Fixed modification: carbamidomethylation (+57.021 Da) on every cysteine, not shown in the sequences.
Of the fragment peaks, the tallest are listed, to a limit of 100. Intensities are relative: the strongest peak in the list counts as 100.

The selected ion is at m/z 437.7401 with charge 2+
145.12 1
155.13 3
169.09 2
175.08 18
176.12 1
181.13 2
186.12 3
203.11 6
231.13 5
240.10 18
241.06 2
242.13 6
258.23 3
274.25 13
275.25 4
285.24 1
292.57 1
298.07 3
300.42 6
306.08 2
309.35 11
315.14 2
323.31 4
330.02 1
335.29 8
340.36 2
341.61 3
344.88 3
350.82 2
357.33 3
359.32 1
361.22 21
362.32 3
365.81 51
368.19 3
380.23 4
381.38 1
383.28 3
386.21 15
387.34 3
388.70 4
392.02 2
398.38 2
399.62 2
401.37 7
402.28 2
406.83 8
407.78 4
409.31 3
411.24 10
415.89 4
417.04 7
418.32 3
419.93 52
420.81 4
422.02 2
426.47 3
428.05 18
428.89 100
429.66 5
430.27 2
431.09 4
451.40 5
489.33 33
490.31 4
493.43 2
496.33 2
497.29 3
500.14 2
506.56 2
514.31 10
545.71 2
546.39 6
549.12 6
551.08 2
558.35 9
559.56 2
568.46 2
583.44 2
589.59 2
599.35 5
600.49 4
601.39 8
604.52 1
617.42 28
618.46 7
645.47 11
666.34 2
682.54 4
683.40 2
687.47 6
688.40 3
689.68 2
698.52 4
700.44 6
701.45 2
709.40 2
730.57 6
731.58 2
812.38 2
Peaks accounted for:
- y1, 175.08
- y2, 274.25
- y3, 361.22
- y4, 489.33
- y5, 617.42
- y5++, 309.35
- y6++, 365.81
- b3, 258.23
- b4, 386.21
- b5, 514.31
- b6, 601.39
- b7, 700.44
- y5-H2O, 599.35
- b3-H2O, 240.10
- b4-H2O, 368.19
- b5-H2O, 496.33
- b5-NH3, 497.29
- prec-H2O++, 428.89
- y3 isotope, 362.32
- b4 isotope, 387.34
- y4 isotope, 490.31
- y5 isotope, 618.46
- b7 isotope, 701.45
Match: GSLQQSVR, 0.99
Modifications: none
Molecular formula: C35H63N13O13
Calculated monoisotopic mass: 873.4668 Da
Intensity explained: 53%
Backbone bonds with an ion: 6 of 7
Protein match: Uncharacterized protein (Tb06.28P18.330, Q585Q1)
Protein positions: 10-17
Species: Trypanosoma brucei
Measured neutral mass: 873.466 Da
Order not shown by the fragments: G1-S2

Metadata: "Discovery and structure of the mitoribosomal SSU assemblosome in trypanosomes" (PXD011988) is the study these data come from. Source species: Trypanosoma brucei brucei TREU927. Affinity-purified small subunit assembly intermediate of the Trypanosoma brucei mitochondrial ribosome was analysed by LC-MS/MS to inventory mitoribosomal proteins and maturation factors. The inventory supported a cryo-EM structure. No comparison groups are designed. Experimental condition: strain: TREU927; material: affinity-purified mitoribosomal small subunit assembly intermediate. Proteolytic enzyme: trypsin. Acquisition instrument: LTQ Orbitrap Elite. Fragment m/z values are accurate only to about 0.5.